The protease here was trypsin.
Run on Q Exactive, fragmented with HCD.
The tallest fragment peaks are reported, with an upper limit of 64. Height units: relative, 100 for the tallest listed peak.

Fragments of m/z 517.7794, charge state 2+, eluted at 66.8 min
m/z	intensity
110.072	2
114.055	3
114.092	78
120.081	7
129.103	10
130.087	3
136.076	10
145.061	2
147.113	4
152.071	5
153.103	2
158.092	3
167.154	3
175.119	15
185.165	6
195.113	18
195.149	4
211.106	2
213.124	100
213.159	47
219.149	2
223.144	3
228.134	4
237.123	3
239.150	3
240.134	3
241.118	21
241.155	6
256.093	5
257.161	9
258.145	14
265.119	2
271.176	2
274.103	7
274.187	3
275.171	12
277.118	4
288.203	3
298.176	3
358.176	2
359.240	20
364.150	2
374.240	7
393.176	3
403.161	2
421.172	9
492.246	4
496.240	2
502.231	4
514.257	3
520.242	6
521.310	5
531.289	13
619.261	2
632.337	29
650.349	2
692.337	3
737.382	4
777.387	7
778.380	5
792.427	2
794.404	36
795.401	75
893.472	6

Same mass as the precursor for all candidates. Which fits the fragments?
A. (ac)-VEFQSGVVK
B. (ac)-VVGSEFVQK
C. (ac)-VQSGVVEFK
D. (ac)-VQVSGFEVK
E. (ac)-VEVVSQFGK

Candidate B, (ac)-VVGSEFVQK. For the b and y ions, the match counts are 2 for A, 10 for B, 2 for C, 2 for D and 3 for E.

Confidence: probable
Fragment annotation:
ion	m/z
a1	114.092
imm F	120.081
y1-H2O	129.103
y1-NH3	130.087
int GS	145.061
y1	147.113
a2	213.159
b2-H2O	223.144
int VQ	228.134
b2	241.155
int GSE-H2O	256.093
y2-H2O	257.161
y2-NH3	258.145
int GSE	274.103
y2	275.171
int EF	277.118
b3	298.176
int SEF	364.150
y3	374.240
int GSEF	421.172
b5-H2O	496.240
y4	521.310
y5-H2O	632.337
y5	650.349
y6	737.382
y7	794.404
y8	893.472